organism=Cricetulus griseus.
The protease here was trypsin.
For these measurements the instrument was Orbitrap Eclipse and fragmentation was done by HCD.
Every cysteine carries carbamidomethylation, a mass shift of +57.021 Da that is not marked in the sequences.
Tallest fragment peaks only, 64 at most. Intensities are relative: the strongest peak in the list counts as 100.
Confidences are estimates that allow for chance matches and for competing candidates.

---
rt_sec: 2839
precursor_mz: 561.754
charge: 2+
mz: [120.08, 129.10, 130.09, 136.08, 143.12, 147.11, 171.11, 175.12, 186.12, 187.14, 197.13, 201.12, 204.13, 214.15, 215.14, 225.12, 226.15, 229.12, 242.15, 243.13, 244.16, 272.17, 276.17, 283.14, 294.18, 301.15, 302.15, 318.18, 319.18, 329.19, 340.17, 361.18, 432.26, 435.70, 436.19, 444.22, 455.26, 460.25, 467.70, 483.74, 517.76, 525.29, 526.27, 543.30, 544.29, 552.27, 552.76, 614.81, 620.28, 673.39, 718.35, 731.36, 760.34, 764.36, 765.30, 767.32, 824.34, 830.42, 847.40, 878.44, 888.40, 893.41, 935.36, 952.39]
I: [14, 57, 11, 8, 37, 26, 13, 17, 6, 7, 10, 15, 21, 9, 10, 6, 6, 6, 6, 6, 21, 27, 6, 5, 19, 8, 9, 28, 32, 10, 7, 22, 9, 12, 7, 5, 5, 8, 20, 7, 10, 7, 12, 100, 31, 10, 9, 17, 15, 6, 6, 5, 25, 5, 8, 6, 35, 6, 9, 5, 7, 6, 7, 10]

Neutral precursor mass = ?
Result 1121.493 Da; calc: (m/z − 1.00728) × 2.

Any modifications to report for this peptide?
Yes, specifically oxidation on M5.

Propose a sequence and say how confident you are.
GLQGM(ox)CVGER [very high, 99%]

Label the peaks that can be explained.
143.12 -> a2, 171.11 -> b2, 175.12 -> y1, 361.18 -> y3, 460.25 -> y4, 467.70 -> y8-H2O^2, 620.28 -> y5, 760.34 -> y7-CH4SO, 824.34 -> y7, 888.40 -> y8-CH4SO, 935.36 -> y8-NH3, 952.39 -> y8

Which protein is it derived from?
peptidylprolyl isomerase (Fkbp10, G3HLV1), residues 441 to 450.